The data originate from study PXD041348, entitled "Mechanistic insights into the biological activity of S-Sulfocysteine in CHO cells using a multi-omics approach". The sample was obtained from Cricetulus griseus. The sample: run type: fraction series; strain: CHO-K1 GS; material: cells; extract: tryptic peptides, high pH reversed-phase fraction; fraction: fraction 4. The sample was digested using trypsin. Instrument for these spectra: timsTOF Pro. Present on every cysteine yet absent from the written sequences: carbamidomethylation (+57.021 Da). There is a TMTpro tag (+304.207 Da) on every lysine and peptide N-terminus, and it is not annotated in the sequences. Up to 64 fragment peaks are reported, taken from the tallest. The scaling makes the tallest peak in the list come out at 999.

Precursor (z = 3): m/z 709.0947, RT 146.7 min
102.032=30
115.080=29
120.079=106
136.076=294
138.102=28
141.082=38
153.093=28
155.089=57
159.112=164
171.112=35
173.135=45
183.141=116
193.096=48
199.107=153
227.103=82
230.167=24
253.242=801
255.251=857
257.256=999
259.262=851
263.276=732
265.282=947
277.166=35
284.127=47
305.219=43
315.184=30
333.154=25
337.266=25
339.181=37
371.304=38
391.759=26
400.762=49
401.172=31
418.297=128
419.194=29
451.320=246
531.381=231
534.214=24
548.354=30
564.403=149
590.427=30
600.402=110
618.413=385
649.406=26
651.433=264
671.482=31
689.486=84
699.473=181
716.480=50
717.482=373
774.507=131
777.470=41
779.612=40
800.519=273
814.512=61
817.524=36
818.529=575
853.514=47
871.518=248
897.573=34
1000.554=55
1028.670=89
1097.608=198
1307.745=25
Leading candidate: LLSVTPIPEGYSIK [secure, 99%]
Modified residues: only the fixed ones
Formula: C87[13C]14H167N17[15N]4O27
Calculated monoisotopic mass: 2124.2691 Da
Precursor error: -3.2 ppm
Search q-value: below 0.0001
Protein match: Adipose-secreted signaling protein (Adissp, G3H427)
Position in protein: 92-105
Order not fixed by the main ion series: P6-I7, G10-Y11
Annotation:
451.320 → y1
564.403 → y2
651.433 → y3
871.518 → y5
1000.554 → y6
1097.608 → y7
1307.745 → y9
418.297 → b1
531.381 → b2
618.413 → b3
717.482 → b4
818.529 → b5
1028.670 → b7
853.514 → y5-H2O
600.402 → b3-H2O
699.473 → b4-H2O
800.519 → b5-H2O
897.573 → b6-H2O
689.486 → a4
534.214 → internal-PEGYS
136.076 → imm Y